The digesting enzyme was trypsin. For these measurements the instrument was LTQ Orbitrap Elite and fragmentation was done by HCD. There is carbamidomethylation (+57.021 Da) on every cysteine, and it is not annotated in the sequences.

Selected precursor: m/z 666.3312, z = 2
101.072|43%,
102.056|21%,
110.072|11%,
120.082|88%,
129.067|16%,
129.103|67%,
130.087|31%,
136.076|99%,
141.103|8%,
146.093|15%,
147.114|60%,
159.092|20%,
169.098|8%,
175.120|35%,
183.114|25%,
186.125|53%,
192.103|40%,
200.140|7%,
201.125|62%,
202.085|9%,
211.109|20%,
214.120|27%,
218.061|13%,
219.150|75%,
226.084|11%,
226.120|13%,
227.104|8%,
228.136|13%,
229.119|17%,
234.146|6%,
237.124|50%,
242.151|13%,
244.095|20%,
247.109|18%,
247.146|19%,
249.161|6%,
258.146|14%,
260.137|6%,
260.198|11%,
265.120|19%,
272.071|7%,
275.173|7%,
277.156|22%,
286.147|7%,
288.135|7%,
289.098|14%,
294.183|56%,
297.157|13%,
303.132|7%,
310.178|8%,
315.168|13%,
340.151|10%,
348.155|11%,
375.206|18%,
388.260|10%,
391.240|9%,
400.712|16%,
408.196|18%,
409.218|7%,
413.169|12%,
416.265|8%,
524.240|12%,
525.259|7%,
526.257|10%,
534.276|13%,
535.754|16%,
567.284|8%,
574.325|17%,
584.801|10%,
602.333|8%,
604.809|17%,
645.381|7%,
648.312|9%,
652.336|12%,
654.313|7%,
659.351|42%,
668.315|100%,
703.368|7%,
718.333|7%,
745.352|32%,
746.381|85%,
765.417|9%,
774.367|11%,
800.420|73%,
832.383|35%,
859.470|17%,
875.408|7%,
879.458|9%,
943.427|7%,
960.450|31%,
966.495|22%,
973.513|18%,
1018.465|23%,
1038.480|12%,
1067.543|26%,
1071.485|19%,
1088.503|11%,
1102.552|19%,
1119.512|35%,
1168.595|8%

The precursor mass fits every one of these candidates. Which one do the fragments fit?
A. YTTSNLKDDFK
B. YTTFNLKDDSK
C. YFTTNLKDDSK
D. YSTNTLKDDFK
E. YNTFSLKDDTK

YTTSNLKDDFK, option A.

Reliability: 0.99
Peaks accounted for:
120.082 imm F
129.103 y1-H2O
130.087 y1-NH3
136.076 imm Y
147.114 y1
237.124 a2
247.109 b2-H2O
265.120 b2
277.156 y2-NH3
294.183 y2
303.132 internal TSN
348.155 b3-H2O
524.240 y4
534.276 y9(2+)
584.801 y10(2+)
652.336 y5
765.417 y6
879.458 y7
966.495 y8
1038.480 b9
1067.543 y9
1168.595 y10
Probably mixed in: NVTWSPSQEER/2 at m/z 666.82, with y1 175.120, b2 214.120, b3 315.168, y6 745.352, y7 832.383, y8 1018.465, y9 1119.512